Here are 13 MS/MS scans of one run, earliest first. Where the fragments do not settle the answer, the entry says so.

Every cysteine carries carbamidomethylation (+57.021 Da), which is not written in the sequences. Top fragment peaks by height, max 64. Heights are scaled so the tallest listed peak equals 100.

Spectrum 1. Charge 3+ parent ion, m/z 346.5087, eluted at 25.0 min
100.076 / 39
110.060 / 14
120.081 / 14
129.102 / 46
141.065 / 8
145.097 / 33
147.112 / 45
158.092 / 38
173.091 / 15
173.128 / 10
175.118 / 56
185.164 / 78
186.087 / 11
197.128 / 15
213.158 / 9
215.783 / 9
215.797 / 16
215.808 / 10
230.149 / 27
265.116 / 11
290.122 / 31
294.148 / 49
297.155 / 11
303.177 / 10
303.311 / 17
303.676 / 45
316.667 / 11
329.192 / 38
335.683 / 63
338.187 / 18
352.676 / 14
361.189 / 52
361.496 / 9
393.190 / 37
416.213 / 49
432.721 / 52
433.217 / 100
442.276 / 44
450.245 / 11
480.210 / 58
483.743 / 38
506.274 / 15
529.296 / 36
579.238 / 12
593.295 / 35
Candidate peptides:
1. ATGSN(deam)RFQR: 0.99
Explained intensity: 31%
Taxon: Stylophora pistillata
Neutral mass: 1036.504 Da
Annotated peaks: {"433.217": "y(7) 2+", "175.118": "y(1)", "361.189": "y(5) 2+", "303.676": "y(4) 2+", "483.743": "y(8) 2+", "158.092": "y(1)-NH3", "145.097": "a(2)", "173.091": "b(2)", "120.081": "Imm-F", "352.676": "y(5)-NH3 2+", "450.245": "y(3)", "303.177": "y(2)"}

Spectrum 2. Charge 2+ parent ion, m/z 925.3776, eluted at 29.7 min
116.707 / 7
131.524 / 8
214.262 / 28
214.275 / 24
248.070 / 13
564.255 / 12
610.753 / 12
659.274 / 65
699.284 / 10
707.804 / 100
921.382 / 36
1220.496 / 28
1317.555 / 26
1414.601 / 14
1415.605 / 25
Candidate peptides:
1. SCTSPPPSN(deam)GGQDCTGAR: 0.90
Explained intensity: 75%
Taxon: Stylophora pistillata
Neutral mass: 1848.741 Da
Annotated peaks: {"707.804": "y(14) 2+", "659.274": "y(13) 2+", "921.382": "y(9)", "1220.496": "y(12)", "1317.555": "y(13)", "1414.601": "y(14)", "248.070": "b(2)", "610.753": "y(12) 2+", "564.255": "y(5)"}

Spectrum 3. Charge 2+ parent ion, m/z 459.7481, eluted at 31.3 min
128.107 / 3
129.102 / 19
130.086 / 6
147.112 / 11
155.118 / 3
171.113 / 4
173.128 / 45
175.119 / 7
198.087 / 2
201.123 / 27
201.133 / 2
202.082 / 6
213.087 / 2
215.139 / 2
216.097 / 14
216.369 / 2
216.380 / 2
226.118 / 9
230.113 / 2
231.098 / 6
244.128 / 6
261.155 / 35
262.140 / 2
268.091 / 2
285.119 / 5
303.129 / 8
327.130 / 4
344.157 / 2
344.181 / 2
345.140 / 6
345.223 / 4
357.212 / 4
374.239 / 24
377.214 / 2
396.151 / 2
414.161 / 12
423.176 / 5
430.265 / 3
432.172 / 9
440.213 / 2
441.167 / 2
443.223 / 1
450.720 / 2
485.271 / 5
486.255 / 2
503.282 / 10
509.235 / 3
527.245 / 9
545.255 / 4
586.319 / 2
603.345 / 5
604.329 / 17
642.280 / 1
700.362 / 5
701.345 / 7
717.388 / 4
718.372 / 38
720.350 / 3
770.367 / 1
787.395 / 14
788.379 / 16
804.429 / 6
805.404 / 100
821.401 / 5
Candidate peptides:
1. ISNTQ(deam)LNK: 0.98
Explained intensity: 82%
Neutral mass: 917.482 Da
Annotated peaks: {"805.404": "y(7)", "173.128": "a(2)", "718.372": "y(6)", "261.155": "y(2)", "201.123": "b(2)", "374.239": "y(3)", "129.102": "y(1)-H2O", "604.329": "y(5)", "788.379": "y(7)-NH3", "216.097": "int. NT", "787.395": "y(7)-H2O", "147.112": "y(1)", "503.282": "y(4)", "432.172": "int. SNTQ(deam)", "527.245": "b(5)-H2O", "303.129": "int. SNT", "701.345": "y(6)-NH3", "345.140": "int. NTQ(deam)", "244.128": "y(2)-NH3", "202.082": "int. SN", "231.098": "int. TQ(deam)", "130.086": "y(1)-NH3", "700.362": "y(6)-H2O", "485.271": "y(4)-H2O", "285.119": "int. SNT-H2O", "327.130": "int. NTQ(deam)-H2O", "545.255": "b(5)", "357.212": "y(3)-NH3", "344.181": "int. TQ(deam)L", "586.319": "y(5)-H2O", "198.087": "int. NT-H2O", "213.087": "int. TQ(deam)-H2O", "486.255": "y(4)-NH3"}

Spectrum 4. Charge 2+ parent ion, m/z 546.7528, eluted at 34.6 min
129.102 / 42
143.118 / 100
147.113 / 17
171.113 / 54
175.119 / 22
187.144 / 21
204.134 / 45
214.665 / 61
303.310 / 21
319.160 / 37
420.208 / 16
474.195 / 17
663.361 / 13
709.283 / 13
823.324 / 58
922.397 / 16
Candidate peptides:
1. GLVNCETN(deam)GK: 0.99
Explained intensity: 72%
Taxon: Stylophora pistillata
Neutral mass: 1091.491 Da
Annotated peaks: {"143.118": "a(2)", "823.324": "y(7)", "171.113": "b(2)", "204.134": "y(2)", "129.102": "y(1)-H2O", "319.160": "y(3)", "147.113": "y(1)", "420.208": "y(4)", "922.397": "y(8)", "709.283": "y(6)"}

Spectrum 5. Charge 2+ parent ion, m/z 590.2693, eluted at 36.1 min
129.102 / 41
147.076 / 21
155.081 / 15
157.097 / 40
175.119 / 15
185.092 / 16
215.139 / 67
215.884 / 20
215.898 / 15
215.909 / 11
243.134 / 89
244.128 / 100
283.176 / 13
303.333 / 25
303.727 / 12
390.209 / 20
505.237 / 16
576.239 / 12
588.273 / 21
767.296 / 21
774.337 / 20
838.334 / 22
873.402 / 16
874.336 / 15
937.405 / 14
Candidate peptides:
1. IEVAN(deam)M(ox)DGTGR: 0.99
Explained intensity: 47%
Taxon: Stylophora pistillata
Neutral mass: 1178.524 Da
Annotated peaks: {"243.134": "b(2)", "215.139": "a(2)", "838.334": "y(8)", "767.296": "y(7)", "588.273": "y(6)-CH4SO", "774.337": "y(8)-CH4SO", "390.209": "y(4)", "873.402": "y(9)-CH4SO", "505.237": "y(5)", "175.119": "y(1)", "937.405": "y(9)"}

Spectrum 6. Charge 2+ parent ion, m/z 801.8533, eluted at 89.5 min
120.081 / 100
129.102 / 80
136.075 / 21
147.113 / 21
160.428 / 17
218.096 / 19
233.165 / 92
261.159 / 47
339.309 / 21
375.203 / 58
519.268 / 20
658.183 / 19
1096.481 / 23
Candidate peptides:
1. IFNMGGNSEM(ox)MLN(deam)K: 0.40
Neutral mass: 1601.692 Da
Annotated peaks: {"120.081": "Imm-F", "233.165": "a(2)", "129.102": "y(1)-H2O", "375.203": "b(3)", "261.159": "b(2)", "147.113": "y(1)"}

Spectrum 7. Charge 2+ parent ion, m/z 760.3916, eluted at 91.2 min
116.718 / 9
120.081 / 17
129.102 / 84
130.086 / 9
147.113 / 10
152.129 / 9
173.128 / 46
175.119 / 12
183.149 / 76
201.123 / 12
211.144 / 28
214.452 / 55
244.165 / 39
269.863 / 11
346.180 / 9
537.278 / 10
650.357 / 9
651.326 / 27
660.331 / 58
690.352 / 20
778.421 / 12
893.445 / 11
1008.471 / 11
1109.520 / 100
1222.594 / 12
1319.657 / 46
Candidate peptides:
1. TVPITDDQLSQFR: 0.75
Neutral mass: 1518.769 Da
Annotated peaks: {"1109.520": "y(9)", "183.149": "int. PI-CO", "660.331": "y(11) 2+", "173.128": "a(2)", "1319.657": "y(11)", "211.144": "int. PI", "651.326": "y(11)-H2O 2+", "120.081": "Imm-F", "201.123": "b(2)", "175.119": "y(1)", "778.421": "y(6)", "1222.594": "y(10)", "893.445": "y(7)", "1008.471": "y(8)", "537.278": "y(4)", "650.357": "y(5)"}

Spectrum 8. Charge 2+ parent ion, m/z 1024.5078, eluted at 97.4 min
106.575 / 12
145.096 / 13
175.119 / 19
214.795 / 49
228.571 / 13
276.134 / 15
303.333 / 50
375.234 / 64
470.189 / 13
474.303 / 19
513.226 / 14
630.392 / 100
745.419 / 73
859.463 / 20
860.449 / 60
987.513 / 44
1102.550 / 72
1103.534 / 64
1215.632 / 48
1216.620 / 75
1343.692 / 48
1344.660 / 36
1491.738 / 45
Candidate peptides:
1. LSGDNAFQIN(deam)QNN(deam)GVVSLR: 0.85
2. LSGDNAFQINQN(deam)N(deam)GVVSLR: 0.10
Explained intensity: 55%
Taxon: Stylophora pistillata
Neutral mass: 2047.001 Da
Annotated peaks under the best match: {"630.392": "y(6)", "745.419": "y(7)", "1102.550": "y(10)", "375.234": "y(3)", "1343.692": "y(12)", "1215.632": "y(11)", "987.513": "y(9)", "859.463": "y(8)", "474.303": "y(4)", "175.119": "y(1)", "276.134": "int. FQ", "470.189": "b(5)-NH3"}

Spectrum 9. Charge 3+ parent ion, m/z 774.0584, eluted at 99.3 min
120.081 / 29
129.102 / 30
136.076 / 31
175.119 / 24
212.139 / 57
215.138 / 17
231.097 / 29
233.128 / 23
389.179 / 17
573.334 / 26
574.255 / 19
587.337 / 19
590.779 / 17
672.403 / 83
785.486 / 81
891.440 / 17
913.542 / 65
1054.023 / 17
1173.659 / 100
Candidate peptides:
1. TELKM(ox)NN(deam)GNQPYQIVVEAVR: 0.65
2. TELKM(ox)N(deam)NGNQPYQIVVEAVR: 0.15
3. TELKM(ox)NNGN(deam)QPYQIVVEAVR: 0.05
Taxon: Stylophora pistillata
Neutral mass: 2319.153 Da
Annotated peaks under the best match: {"1173.659": "y(10)", "672.403": "y(6)", "785.486": "y(7)", "913.542": "y(8)", "136.076": "Imm-Y", "231.097": "b(2)", "573.334": "y(5)", "175.119": "y(1)", "574.255": "b(10) 2+", "587.337": "y(10) 2+", "389.179": "int. QPY"}

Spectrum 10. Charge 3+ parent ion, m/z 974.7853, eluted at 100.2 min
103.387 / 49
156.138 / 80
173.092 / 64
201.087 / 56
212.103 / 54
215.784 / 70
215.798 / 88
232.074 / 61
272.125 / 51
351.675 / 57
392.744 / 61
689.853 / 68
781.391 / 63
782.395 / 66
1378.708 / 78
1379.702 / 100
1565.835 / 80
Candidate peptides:
1. AEACASAGYDLTADFPSIDGKPYQM(ox)VK as its M+1 isotope: 0.60
Neutral mass: 2921.334 Da (M+1 peak)
Annotated peaks: {"1379.702": "y(12) 13C", "1378.708": "y(12)", "689.853": "y(12) 2+", "782.395": "y(6) 13C", "173.092": "a(2)", "781.391": "y(6)", "201.087": "b(2)", "272.125": "b(3)"}

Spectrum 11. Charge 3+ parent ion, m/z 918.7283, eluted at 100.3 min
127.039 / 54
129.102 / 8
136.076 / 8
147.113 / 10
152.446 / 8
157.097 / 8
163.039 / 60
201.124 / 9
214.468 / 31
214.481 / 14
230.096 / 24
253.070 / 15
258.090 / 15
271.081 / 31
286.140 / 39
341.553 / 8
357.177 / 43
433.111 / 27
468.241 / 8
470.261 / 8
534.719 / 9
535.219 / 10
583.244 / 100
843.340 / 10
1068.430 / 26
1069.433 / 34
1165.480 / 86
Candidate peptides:
1. GDIAIDDLSLDDSPCPPEGSCDFEK as its M+2 isotope: 0.90
Explained intensity: 60%
Taxon: Stylophora pistillata
Neutral mass: 2753.163 Da (M+2 peak)
Annotated peaks: {"583.244": "y(10) 2+", "1165.480": "y(10)", "357.177": "b(4)", "286.140": "b(3)", "1069.433": "y(9) 13C", "1068.430": "y(9)", "230.096": "int. PC-CO", "258.090": "int. PC", "147.113": "y(1)", "535.219": "y(9) 2+ 13C", "201.124": "int. LS", "534.719": "y(9) 2+", "470.261": "b(5)", "129.102": "y(1)-H2O"}

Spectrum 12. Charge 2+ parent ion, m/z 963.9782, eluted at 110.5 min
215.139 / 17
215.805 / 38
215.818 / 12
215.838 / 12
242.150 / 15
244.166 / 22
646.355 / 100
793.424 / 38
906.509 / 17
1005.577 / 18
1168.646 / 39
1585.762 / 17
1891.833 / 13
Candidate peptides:
1. GALTGN(deam)N(deam)EYVLFPTGFPK: 0.85
Explained intensity: 74%
Taxon: Stylophora pistillata
Neutral mass: 1925.942 Da
Annotated peaks: {"646.355": "y(6)", "1168.646": "y(10)", "793.424": "y(7)", "244.166": "y(2)", "1005.577": "y(9)", "215.139": "int. LT", "906.509": "y(8)", "242.150": "b(3)"}

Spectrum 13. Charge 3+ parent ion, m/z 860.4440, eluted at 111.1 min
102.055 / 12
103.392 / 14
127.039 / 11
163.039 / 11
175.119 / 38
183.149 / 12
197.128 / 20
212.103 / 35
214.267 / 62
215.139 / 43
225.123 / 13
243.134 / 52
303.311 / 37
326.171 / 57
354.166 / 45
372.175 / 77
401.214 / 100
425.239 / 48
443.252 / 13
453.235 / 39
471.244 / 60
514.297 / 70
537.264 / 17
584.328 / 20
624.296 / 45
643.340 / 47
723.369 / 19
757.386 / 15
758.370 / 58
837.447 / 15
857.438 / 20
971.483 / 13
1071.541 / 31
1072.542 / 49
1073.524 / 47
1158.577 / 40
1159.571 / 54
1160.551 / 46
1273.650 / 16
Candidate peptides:
1. ELEVISPNPLDVISTNVN(deam)EIPER as its M+1 isotope: 0.45
2. ELEVISPN(deam)PLDVISTNVN(deam)EIPER: 0.35
Neutral mass: 2578.310 Da (M+1 peak)
Annotated peaks under the best match: {"401.214": "y(3)", "372.175": "b(3)", "514.297": "y(4)", "471.244": "b(4)", "758.370": "y(6)", "326.171": "int. PLD", "1159.571": "y(10)", "243.134": "b(2)", "1072.542": "y(9)", "425.239": "int. PLDV", "643.340": "y(5)", "354.166": "b(3)-H2O", "215.139": "a(2)", "453.235": "b(4)-H2O", "175.119": "y(1)", "212.103": "int. PN", "584.328": "b(5)", "857.438": "y(7)", "537.264": "int. PNPLD", "971.483": "y(8)", "443.252": "a(4)", "225.123": "b(2)-H2O", "102.055": "a(1)"}

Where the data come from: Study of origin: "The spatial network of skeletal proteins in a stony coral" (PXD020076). The specimen is from Stylophora pistillata. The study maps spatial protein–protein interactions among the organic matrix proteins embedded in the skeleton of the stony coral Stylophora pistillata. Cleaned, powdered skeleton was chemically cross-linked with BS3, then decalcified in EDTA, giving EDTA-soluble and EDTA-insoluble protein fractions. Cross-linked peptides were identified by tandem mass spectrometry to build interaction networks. The sample: material: skeleton (cleaned skeletal powder); treatment: BS3 cross-linking; extract: EDTA-soluble skeletal organic matrix. Protein digestion was performed with trypsin. Acquisition was done on Q Exactive HF.